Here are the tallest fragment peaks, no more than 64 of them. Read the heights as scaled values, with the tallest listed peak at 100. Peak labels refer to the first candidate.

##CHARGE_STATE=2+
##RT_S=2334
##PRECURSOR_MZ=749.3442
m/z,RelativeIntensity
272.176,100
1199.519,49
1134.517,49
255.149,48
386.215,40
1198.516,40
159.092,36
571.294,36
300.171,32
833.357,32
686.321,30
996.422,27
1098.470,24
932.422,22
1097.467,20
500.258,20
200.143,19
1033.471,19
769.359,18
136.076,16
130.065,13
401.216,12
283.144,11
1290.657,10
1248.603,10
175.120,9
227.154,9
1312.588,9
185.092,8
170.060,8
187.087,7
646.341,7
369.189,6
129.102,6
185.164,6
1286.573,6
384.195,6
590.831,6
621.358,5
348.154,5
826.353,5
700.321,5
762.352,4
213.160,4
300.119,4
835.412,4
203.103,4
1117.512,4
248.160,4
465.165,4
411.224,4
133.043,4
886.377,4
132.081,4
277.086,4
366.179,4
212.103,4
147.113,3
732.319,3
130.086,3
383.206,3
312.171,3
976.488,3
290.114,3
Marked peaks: 175.12 y1 +R, 386.22 y3 +PN, 500.26 y4 +N, 571.29 y5 +A, 686.32 y6 +D, 833.36 y7 +M(+15.99), 996.42 y8 +Y, 1097.47 y9 +T, 1198.52 y10 +T, 300.17 b2 +WL, 401.22 b3 +T, 369.19 y3-NH3, 769.36 y7-CH4SO, 932.42 y8-CH4SO, 1033.47 y9-CH4SO, 1134.52 y10-CH4SO, 383.21 b3-H2O, 272.18 a2, 185.09 int(TT-H2O), 203.10 int(TT), 212.10 int(NP), 136.08 imm(Y), 159.09 imm(W), 1098.47 y9 isotope, 1199.52 y10 isotope
Match: WLTTYM(+15.99)DANPNR
Confidence: 99%
PTMs: oxidation on M6; Chemical formula: C65H96N18O21S; Theoretical neutral mass: 1496.6718 Da; Precursor mass error: +1.4 ppm; Bond coverage: 9 of 11; Protein: Transcription elongation factor Spt6 (SMACR_06525, A0A8S8ZCZ9); Position in protein: 1324-1335; Organism: Sordaria macrospora

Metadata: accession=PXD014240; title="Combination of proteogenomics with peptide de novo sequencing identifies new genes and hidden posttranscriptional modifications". Sample origin: Sordaria macrospora. Sample details: strain: R19027 (wild type); genotype: wild type; genome: PRJNA391581; material: mycelium; time: 7 days; medium: BMM liquid medium; method: trypsin digestion, pH 8. The peptides come from proteins digested with trypsin.